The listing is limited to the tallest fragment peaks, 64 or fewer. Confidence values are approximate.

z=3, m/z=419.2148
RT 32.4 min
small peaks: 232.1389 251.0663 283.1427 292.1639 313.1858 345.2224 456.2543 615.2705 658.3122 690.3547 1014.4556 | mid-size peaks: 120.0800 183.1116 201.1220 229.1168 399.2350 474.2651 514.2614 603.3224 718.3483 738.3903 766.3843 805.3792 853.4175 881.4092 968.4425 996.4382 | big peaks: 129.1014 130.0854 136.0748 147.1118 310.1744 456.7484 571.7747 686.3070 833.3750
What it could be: {"LDDDRLAFYK": "almost certain"}
Molecular formula: C57H86N14O18
Intensity explained: 63%
Bonds covered: 7 of 9
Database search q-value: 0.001
Measured neutral mass: 1254.623 Da
Marked peaks:
- 120.0800: imm. F
- 129.1014: y1-H2O
- 130.0854: y1-NH3
- 136.0748: imm. Y
- 147.1118: y1
- 201.1220: a2
- 229.1168: b2
- 292.1639: y2-H2O
- 310.1744: y2
- 399.2350: y6++
- 456.2543: DRLA internal
- 456.7484: y7++
- 514.2614: y8++
- 571.7747: y9++
- 615.2705: b5

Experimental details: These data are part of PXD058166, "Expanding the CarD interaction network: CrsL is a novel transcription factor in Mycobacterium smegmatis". Origin (species): Mycolicibacterium smegmatis. Experimental condition: material: cells; genotype: CarD-FLAG; treatment: anhydrotetracycline induction; dose: 1 ng/mL anhydrotetracycline; time: exponential phase (6 h); medium: Middlebrook 7H9 with 0.2% glycerol and 0.05% Tween 80; extract: anti-FLAG immunoprecipitation eluate. Proteolysis: trypsin. How were the spectra acquired? On Orbitrap Fusion Lumos, using HCD.